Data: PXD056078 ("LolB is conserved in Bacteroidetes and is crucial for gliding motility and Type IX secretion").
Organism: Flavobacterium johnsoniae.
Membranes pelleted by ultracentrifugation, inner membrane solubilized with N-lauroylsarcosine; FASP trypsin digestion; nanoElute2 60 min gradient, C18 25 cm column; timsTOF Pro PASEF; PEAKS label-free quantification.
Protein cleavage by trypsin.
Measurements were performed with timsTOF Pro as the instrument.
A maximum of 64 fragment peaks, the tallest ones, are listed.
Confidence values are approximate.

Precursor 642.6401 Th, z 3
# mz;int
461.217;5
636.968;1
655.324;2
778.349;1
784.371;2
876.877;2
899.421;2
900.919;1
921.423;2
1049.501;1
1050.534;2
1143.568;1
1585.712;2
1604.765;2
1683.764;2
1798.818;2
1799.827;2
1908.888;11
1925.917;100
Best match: KNETQFEKHEFGEFR (90%)
Formula: C86H124N24O27; Calculated monoisotopic mass: 1924.9068 Da; Matched intensity: 83%; Bonds covered: 7 of 14; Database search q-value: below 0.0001; Taxon: Flavobacterium johnsoniae; Precursor neutral mass: 1924.898 Da; Order not shown by the fragments: E3-E7, F11-E13, F14-R15
Annotated peaks:
| m/z | ion |
|---|---|
| 1925.917 | precursor+ |
| 461.217 | y7++ |
| 784.371 | y6+ |
| 1683.764 | y13+ |
| 655.324 | y5+ |
| 899.421 | y14++ |
| 921.423 | y7+ |
| 1604.765 | b13+ |
| 1049.501 | y8+ |
| 636.968 | precursor-NH3+++ |